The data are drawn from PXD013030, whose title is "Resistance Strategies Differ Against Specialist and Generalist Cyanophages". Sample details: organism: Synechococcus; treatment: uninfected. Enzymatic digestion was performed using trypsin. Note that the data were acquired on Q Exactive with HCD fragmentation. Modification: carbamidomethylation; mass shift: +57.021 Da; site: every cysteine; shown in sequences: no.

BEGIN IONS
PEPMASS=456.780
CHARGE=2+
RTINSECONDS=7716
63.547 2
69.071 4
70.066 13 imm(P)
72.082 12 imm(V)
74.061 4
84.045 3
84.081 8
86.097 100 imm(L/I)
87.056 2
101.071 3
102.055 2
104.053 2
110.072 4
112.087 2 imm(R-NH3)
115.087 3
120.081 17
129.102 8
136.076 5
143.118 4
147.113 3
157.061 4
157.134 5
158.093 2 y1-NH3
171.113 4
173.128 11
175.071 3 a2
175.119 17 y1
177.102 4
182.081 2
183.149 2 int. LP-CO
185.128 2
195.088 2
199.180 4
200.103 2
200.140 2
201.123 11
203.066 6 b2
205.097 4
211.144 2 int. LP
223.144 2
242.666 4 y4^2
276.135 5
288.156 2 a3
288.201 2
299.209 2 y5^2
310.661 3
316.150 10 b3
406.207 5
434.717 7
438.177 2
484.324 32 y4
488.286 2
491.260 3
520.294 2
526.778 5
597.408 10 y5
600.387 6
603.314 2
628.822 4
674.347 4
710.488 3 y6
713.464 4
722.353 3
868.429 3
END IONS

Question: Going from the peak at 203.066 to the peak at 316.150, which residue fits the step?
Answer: The residue matching the gap of 113.084 is leucine or isoleucine (L/I), residue mass 113.084.

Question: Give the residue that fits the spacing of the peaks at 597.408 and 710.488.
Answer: The interval measures 113.080 and matches leucine or isoleucine (L/I), residue mass 113.084.

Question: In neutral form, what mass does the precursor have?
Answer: The neutral mass is 911.545 Da, from (m/z − 1.00728) × 2.

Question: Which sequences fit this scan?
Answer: SDILPIVR
Assignment confidence: 90%

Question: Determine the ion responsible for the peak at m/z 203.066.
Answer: m/z 203.066 = b2; the first 2 residues (SD), charge 1+.

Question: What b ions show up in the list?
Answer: b2 and b3.